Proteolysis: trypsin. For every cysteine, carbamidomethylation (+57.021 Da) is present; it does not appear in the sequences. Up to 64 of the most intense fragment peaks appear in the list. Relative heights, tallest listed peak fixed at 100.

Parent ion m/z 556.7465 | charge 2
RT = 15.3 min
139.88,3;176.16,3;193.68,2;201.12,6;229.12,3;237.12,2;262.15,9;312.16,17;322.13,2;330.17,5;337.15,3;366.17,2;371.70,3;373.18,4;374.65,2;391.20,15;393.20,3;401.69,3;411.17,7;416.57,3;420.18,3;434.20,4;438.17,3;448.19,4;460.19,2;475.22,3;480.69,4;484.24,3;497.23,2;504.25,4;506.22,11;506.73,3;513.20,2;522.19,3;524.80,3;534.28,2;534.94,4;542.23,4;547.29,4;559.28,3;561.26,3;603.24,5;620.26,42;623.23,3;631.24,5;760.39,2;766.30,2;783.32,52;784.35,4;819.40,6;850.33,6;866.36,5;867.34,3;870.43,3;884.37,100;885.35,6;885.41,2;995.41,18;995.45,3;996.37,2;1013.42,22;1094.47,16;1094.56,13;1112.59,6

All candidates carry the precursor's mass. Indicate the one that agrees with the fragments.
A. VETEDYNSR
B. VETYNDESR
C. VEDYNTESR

B
Match counts for b and y ions: 6 for A, 9 for B and 5 for C.

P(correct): 99%
Peak annotations:
262.15: y2
391.20: y3
506.22: y4
620.26: y5
783.32: y6
884.37: y7
1013.42: y8
229.12: b2
330.17: b3
373.18: y3-H2O
603.24: y5-NH3
766.30: y6-NH3
866.36: y7-H2O
867.34: y7-NH3
995.41: y8-H2O
312.16: b3-H2O
475.22: b4-H2O
201.12: a2